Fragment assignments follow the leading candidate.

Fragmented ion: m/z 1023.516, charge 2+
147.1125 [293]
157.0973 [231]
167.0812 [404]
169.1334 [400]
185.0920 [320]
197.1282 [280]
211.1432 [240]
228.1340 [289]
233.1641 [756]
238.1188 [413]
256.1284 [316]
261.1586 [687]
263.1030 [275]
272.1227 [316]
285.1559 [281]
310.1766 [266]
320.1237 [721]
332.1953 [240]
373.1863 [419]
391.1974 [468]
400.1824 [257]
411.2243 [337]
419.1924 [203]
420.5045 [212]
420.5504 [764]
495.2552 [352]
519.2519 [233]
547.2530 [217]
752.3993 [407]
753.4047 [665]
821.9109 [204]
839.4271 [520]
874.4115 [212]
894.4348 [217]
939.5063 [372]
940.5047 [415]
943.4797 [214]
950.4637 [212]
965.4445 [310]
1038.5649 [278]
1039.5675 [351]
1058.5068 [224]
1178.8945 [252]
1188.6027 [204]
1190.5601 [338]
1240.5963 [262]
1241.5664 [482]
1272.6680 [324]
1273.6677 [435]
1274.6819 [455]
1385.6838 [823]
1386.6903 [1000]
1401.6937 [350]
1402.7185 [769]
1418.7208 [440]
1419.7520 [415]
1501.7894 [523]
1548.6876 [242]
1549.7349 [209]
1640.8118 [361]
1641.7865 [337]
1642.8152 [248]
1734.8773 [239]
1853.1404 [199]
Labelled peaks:
147.1125 y1 +K
310.1766 y2 +Y
411.2243 y3 +T
752.3993 y6 +PLM
839.4271 y7 +S
263.1030 b2 +FN[Deamidated]
320.1237 b3 +G
419.1924 b4 +V
547.2530 b5 +Q
1190.5601 b11-NH3
391.1974 a4
Peptide: FN[Deamidated]GVQVESFVVSPLMTYK
Estimated probability: 98%
Elemental formula: C95H144N20O28S
Calculated mass: 2045.0180 Da
Matched intensity: 17%
Bonds covered: 9 of 17
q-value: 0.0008
Stretches of unproven order: F1-N2, V6-V11, P13-M15

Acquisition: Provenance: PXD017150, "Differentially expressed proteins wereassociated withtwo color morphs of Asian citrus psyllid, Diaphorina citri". Taxon: Diaphorina citri. Enzyme: trypsin. Run on Q Exactive.